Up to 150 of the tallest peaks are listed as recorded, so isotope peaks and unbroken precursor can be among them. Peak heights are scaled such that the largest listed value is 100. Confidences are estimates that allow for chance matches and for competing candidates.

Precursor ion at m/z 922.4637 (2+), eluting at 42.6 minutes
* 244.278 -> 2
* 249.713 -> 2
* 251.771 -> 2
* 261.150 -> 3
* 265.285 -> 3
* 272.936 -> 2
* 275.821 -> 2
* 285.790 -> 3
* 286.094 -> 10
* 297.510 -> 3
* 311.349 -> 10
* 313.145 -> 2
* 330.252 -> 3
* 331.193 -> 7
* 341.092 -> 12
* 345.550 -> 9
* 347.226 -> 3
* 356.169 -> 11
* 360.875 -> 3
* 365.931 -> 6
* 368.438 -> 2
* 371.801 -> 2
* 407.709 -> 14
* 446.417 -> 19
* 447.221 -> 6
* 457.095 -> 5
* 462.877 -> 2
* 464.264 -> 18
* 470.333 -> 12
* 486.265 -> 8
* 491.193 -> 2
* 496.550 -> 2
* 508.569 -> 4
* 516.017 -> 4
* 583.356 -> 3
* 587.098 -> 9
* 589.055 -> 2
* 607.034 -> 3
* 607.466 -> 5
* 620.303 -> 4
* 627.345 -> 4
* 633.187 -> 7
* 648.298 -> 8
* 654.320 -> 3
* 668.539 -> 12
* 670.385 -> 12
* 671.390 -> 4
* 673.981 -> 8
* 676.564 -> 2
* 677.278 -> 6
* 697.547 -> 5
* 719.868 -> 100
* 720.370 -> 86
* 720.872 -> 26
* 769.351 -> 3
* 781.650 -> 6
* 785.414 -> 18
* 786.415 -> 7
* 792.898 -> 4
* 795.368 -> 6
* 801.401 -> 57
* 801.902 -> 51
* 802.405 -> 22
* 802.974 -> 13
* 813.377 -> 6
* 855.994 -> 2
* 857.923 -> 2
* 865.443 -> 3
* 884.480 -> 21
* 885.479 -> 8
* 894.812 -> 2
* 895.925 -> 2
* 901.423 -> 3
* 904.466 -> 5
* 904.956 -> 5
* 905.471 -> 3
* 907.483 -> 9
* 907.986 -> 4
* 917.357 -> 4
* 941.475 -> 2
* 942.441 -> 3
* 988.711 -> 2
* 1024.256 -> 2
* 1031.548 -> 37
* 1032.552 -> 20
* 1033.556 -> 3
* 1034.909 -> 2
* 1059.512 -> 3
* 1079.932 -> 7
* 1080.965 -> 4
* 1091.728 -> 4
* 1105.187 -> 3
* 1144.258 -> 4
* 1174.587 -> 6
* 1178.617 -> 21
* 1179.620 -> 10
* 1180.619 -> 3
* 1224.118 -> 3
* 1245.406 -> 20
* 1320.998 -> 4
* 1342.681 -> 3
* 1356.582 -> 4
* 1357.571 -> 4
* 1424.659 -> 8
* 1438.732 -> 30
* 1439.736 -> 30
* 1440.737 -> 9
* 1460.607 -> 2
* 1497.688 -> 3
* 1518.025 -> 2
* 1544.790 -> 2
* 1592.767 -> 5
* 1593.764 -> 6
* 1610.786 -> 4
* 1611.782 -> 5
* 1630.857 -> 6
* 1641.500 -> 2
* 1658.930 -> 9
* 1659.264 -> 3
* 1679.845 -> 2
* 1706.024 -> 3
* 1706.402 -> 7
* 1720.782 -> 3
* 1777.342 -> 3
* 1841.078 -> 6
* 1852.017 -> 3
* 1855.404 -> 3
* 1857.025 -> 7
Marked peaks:
719.868	y12++
720.370	y12++ M+1
801.401	y13++
801.902	y13++ M+1
1031.548	y9
1439.736	y12 M+1
1438.732	y12
720.872	y12++ M+2
802.405	y13++ M+2
1178.617	y10
884.480	y8
1032.552	y9 M+1
785.414	y7
670.385	y6
1179.620	y10 M+1
1440.737	y12 M+2
885.479	y8 M+1
648.298	b5-H2O
786.415	y7 M+1
813.377	b6
795.368	b6-H2O
1593.764	b13-H2O M+1
1611.782	b13 M+1
1592.767	b13-H2O
671.390	y6 M+1
1610.786	b13
769.351	internal PYFFVD
1059.512	b8
1180.619	y10 M+2
942.441	b7-H2O
1497.688	b12
583.356	y5
347.226	y3
1033.556	y9 M+2
Proposed sequence: EIYPYFFVDSHVISK
Probability correct: 99%
Formula: C90H126N18O24
Calculated mass: 1842.9192 Da
Precursor mass error: -3.5 ppm
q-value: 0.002
Measured neutral mass: 1842.913 Da
Cleavage: one end was not made by the enzyme
Residues whose order the peaks leave open: E1-I2, P4-Y5, H11-V12, S14-K15

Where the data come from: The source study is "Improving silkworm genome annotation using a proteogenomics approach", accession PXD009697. Species: Bombyx mori. Digestion was done with trypsin. Source instrument: LTQ Orbitrap.